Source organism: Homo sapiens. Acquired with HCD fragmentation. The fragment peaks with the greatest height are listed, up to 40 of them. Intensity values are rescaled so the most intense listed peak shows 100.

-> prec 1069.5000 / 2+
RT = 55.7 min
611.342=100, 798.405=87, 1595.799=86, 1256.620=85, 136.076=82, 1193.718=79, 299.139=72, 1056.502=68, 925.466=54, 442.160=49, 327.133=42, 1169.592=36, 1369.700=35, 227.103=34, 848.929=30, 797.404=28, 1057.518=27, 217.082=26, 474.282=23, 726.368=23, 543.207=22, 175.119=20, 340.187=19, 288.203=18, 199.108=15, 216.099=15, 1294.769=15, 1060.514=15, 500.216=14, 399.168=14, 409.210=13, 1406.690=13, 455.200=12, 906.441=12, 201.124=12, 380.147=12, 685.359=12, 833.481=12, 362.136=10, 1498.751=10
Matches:
1. YYDTPELSLMQADHWLR	99%
Modified residues: none
Chemical formula: C97H140N24O29S
Calculated monoisotopic mass: 2136.9939 Da
Precursor error: -3.9 ppm
Backbone bonds with an ion: 15 of 16
Order taken from the database: none
Annotated peaks:
* 136.076 = immonium Y
* 175.119 = y1
* 199.108 = internal-TP
* 201.124 = internal-LS
* 217.082 = internal-DT
* 227.103 = internal-PE
* 288.203 = y2
* 299.139 = a2
* 327.133 = b2
* 340.187 = internal-PEL
* 362.136 = internal-YDT-H2O
* 380.147 = internal-YDT
* 442.160 = b3
* 474.282 = y3
* 543.207 = b4
* 611.342 = y4
* 685.359 = y11 2+
* 726.368 = y5
* 797.404 = y6
* 798.405 = y13 2+
* 848.929 = y14 2+
* 906.441 = y15 2+
* 925.466 = y7
* 1056.502 = y8
* 1169.592 = y9
* 1256.620 = y10
* 1369.700 = y11
* 1498.751 = y12
* 1595.799 = y13